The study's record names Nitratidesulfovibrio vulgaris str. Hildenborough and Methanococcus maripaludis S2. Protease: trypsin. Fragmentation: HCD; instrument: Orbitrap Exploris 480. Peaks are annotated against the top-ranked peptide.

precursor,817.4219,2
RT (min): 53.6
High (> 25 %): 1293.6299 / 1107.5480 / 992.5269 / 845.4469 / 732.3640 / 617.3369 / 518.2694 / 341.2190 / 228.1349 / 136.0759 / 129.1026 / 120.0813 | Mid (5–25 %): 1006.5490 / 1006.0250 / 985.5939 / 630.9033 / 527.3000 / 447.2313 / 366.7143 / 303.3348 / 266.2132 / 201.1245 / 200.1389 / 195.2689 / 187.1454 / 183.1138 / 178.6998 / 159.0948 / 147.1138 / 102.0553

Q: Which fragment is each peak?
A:
y4 447.2313
y5 +A 518.2694
y6 +V 617.3369
y7 +D 732.3640
y8 +I 845.4469
y9 +F 992.5269
y10 +D 1107.5480
y11 +W 1293.6299
b2 +IN 228.1349
b3 +I 341.2190
b4 +W 527.3000
a2 200.1389
imm(F) 120.0813

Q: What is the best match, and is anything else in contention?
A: INIWDFIDVAANSR - firm

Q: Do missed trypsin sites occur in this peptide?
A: No site was missed.

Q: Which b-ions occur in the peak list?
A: b2, b3 and b4.